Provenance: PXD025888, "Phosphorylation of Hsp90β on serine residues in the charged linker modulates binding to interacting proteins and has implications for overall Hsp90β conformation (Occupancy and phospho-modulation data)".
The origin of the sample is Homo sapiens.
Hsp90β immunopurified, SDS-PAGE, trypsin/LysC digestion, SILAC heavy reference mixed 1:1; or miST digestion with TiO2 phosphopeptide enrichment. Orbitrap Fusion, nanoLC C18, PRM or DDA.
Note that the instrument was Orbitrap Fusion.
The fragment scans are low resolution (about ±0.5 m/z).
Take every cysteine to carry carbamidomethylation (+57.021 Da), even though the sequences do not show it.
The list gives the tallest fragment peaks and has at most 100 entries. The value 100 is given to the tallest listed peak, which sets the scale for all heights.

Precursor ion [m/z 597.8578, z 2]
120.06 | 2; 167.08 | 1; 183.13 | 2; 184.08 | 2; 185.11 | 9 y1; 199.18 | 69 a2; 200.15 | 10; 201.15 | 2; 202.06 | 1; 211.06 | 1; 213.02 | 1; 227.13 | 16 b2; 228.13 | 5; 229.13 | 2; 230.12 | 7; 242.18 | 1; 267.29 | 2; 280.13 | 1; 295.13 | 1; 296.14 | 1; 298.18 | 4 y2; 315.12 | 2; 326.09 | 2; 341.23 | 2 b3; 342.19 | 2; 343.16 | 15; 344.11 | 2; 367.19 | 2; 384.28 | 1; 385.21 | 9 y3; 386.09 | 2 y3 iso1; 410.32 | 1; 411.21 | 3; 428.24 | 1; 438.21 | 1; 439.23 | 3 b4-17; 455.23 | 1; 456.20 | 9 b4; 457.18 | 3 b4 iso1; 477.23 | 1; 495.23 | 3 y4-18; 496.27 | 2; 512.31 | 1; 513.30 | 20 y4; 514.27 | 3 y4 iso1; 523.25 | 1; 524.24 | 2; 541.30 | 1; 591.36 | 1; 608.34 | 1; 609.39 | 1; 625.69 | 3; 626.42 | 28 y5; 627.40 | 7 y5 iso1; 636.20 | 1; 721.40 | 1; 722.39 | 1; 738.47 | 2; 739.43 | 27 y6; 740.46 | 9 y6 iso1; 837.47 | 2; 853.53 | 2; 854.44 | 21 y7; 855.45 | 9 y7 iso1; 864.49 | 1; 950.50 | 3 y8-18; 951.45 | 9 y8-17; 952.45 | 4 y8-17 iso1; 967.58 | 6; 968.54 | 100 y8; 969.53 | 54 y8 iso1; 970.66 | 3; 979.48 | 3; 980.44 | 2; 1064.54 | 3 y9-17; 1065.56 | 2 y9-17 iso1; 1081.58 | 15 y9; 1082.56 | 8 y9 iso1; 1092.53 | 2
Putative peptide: IINDLLQSLR[Label:13C(6)15N(4)]
Estimated probability: 0.99
Mods: a heavy SILAC label on R10; Monoisotopic mass: 1193.7007 Da; Matched intensity: 79%; Bonds covered: 9 of 9; From protein: Far upstream element-binding protein 2 (KHSRP, Q92945); Protein's organism: Homo sapiens; Precursor neutral mass: 1193.701 Da